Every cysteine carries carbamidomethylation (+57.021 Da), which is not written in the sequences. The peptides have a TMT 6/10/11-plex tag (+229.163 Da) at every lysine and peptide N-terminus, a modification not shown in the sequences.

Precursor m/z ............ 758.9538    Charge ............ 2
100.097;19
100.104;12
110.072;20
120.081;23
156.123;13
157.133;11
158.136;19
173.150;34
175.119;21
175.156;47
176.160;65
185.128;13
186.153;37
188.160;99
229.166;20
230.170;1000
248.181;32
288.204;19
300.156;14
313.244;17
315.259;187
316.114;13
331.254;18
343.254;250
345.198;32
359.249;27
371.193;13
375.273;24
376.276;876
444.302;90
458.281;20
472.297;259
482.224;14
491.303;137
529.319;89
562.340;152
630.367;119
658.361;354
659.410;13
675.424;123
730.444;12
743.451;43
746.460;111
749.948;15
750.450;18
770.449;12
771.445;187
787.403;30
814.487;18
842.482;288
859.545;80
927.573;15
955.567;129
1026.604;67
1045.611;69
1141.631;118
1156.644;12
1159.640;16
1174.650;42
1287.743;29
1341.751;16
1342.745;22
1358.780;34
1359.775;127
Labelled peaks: 376.28 (y1 +K), 491.30 (y2 +D), 562.34 (y3 +A), 675.42 (y4 +L), 746.46 (y5 +A), 859.55 (y6 +L), 1045.61 (y8 +GE), 1174.65 (y9 +E), 343.25 (b1 +L), 472.30 (b2 +E), 529.32 (b3 +G), 658.36 (b4 +E), 771.45 (b5 +L), 842.48 (b6 +A), 955.57 (b7 +L), 1026.60 (b8 +A), 1141.63 (b9 +D), 359.25 (y1-NH3), 1156.64 (y9-H2O), 315.26 (a1), 444.30 (a2), 630.37 (a4), 743.45 (a5), 814.49 (a6), 927.57 (a7), 749.95 (precursor-H2O++), 157.13 (internal LA-CO), 185.13 (internal LA), 300.16 (internal GEL), 316.11 (internal EGE), 371.19 (internal GELA), 230.17 (cleaved tag), 750.45 (precursor-H2O++ isotope)
Proposed peptides:
- LEGELALADK, very strong
Modifications: only the fixed ones
Formula: C62[13C]8H119N13[15N]2O21
Matched intensity: 84%
Bond coverage: 9 of 9
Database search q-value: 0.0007
Protein's organism: Mus musculus
Residues whose order the peaks leave open: none

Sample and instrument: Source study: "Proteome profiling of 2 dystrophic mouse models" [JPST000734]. Organism(s): Mus musculus. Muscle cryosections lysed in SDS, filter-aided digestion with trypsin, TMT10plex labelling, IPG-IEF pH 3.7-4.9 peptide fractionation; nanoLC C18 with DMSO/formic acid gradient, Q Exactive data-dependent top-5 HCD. Conditions of this sample: strain: C57BL/6 background; material: tibialis anterior muscle; health: mixed: healthy and Duchenne muscular dystrophy models; multiplexed genotypes: wild type, mdx, mdx52 (3 mice each); fraction: IEF fraction 25. Digestion protease: trypsin. The instrument was Q Exactive, and the fragmentation method was HCD.